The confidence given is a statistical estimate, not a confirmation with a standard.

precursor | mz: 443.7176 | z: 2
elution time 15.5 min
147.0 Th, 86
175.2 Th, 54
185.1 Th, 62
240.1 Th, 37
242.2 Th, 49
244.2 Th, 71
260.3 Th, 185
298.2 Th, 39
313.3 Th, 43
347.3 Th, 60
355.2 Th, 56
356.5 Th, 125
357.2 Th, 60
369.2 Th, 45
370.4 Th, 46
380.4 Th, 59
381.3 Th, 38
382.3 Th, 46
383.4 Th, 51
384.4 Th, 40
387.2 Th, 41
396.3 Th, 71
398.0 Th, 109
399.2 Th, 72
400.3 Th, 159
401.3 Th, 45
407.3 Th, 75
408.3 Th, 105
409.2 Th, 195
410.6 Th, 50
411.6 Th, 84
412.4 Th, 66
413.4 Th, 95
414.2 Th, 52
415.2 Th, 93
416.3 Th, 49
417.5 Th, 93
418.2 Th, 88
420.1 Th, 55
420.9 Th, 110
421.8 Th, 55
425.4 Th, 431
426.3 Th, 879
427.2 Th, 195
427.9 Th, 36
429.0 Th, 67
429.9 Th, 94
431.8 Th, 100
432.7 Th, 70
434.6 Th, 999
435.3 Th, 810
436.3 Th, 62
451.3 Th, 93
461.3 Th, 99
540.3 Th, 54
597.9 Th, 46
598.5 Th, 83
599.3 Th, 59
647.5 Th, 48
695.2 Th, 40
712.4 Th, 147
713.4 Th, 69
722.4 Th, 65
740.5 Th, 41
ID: [-17.0265]-QQDANTVK (confidence 90%)
Mass error: +1.6 ppm | Share of listed intensity explained: 40% | Cleavages seen: 5 of 7 | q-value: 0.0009 | Observed mass: 885.421 Da | Order not shown by the fragments: Q1-Q2, T6-V7
Fragment annotation:
434.6,prec-H2O++
426.3,b4
409.2,b4-NH3
427.2,b4 iso1
712.4,a7
408.3,b4-H2O
461.3,y4
147.0,y1
722.4,b7-H2O
347.3,y3
355.2,b3
540.3,b5
647.5,y6
740.5,b7
240.1,b2

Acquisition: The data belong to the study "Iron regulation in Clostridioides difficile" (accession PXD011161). In terms of species, the sample is from Clostridioides difficile 050-P50-2011. The study examines how Clostridioides difficile adapts to iron limitation and what role the ferric uptake regulator Fur plays, using transcriptomics, proteomics and metabolomics. Wild type and a fur mutant were grown in minimal medium with low (0.2 µM) or high (15 µM) iron and harvested in exponential phase. Recorded for this sample: material: cells (cytoplasmic proteome); genotype: wild type; treatment: low iron; dose: 0.2 µM iron; time: exponential growth phase; medium: Clostridium difficile minimal medium (CDMM). Proteolysis was carried out with trypsin. Measured on LTQ Orbitrap Elite (CID). Low-resolution MS/MS; allow 0.5 m/z on fragment masses.